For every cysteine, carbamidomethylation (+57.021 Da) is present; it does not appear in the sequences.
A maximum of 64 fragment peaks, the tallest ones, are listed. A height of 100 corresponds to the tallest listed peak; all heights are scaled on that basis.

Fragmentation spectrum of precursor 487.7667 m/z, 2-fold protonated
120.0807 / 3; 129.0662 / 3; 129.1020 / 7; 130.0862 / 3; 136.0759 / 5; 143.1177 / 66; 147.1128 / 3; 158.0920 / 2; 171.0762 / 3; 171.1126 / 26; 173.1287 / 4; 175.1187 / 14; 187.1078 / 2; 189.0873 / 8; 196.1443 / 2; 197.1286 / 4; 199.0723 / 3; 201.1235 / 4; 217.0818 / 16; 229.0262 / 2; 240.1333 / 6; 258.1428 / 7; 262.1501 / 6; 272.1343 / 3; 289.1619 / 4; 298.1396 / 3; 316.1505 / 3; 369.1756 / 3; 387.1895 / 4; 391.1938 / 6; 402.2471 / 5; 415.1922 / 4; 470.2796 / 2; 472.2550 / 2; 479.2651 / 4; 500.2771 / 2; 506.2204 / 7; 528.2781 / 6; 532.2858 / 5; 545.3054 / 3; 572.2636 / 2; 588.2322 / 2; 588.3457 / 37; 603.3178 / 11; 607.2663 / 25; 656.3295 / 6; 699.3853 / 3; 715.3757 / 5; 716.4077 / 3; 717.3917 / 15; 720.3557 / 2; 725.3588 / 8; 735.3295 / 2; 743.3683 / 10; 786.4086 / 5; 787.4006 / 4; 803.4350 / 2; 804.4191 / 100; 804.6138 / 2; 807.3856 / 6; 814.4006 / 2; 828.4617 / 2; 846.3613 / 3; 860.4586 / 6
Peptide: AVSEVSINR
Match confidence: very strong
Other contenders: nothing close
Mods: none
Chemical formula: C40H71N13O15
Calculated monoisotopic mass: 973.5193 Da
Error: -0.4 ppm
Source protein: Disks large-associated protein 1 (DLGAP1, O14490)
Location: 410-418
Taxon: Homo sapiens
Precursor neutral mass: 973.519 Da
Peak labels: 143.1177 [a2+], 158.0920 [y1-NH3+], 171.1126 [b2+], 173.1287 [internal-SI-CO], 175.1187 [y1+], 187.1078 [internal-VS], 189.0873 [internal-SE-CO], 199.0723 [internal-SE-H2O], 201.1235 [internal-SI], 217.0818 [internal-SE], 240.1333 [b3-H2O+], 258.1428 [b3+], 272.1343 [y2-NH3+], 289.1619 [y2+], 298.1396 [internal-VSE-H2O], 316.1505 [internal-VSE], 369.1756 [b4-H2O+], 387.1895 [b4+], 402.2471 [y3+], 472.2550 [y4-NH3+], 588.3457 [y5+], 717.3917 [y6+], 786.4086 [y7-H2O+], 787.4006 [y7-NH3+], 804.4191 [y7+]
Another precursor seems to contribute: EREIQSITDESR, charge 3, m/z 488.24; its peaks: 262.1501 [y2+], 391.1938 [y3+], 415.1922 [b3+], 506.2204 [y4+], 528.2781 [b4+], 607.2663 [y5+], 720.3557 [y6+], 743.3683 [b6+], 807.3856 [y7+]

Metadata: Material from Homo sapiens was analysed. Sample conditions: material: frontal cortex; clinical group: Alzheimer's disease. The digestion used trypsin. The measurements used Orbitrap Eclipse as the mass spectrometer and HCD for fragmentation.